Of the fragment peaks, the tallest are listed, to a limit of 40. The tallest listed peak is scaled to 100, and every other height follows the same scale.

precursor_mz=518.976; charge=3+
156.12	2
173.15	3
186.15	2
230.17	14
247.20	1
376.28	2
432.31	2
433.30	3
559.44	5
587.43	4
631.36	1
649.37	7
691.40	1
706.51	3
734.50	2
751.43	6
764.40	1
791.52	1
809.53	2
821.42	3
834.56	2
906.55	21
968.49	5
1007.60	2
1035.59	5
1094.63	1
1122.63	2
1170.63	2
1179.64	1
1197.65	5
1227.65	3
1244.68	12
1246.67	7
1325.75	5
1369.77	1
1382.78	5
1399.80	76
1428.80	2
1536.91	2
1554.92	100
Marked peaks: 1554.92 (parent), 906.55 (b4), 230.17 (cleaved tag), 649.37 (y4), 1035.59 (b5), 968.49 (y7), 559.44 (a1), 587.43 (b1), 706.51 (a2), 433.30 (y2), 821.42 (y6), 1007.60 (a5), 376.28 (y1), 734.50 (b2), 1122.63 (b6), 631.36 (y4-H2O), 1094.63 (a6), 1179.64 (b7), 791.52 (b3), 764.40 (y5)
What it could be:
  [+229.1629]-K[+229.1629]FGDESGK[+229.1629], 99%
Intensity explained: 56% | Cleavages seen: 7 of 7 | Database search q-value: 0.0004 | Source protein: DNA-directed RNA polymerase subunit alpha (rpoA, Q0K645) | Organism: Cupriavidus necator | Measured neutral mass: 1553.906 Da | Stretches of unproven order: none

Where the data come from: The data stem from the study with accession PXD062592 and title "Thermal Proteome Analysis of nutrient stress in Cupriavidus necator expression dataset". The analysed material came from Cupriavidus necator H16. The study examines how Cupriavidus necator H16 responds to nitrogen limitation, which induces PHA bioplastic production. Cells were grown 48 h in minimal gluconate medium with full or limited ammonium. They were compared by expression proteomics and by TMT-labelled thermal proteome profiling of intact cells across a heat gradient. The sample: strain: H16; material: cells. Protease: trypsin. Acquisition instrument: Q Exactive. Charge deconvolution was applied to those fragments whose charge was readable.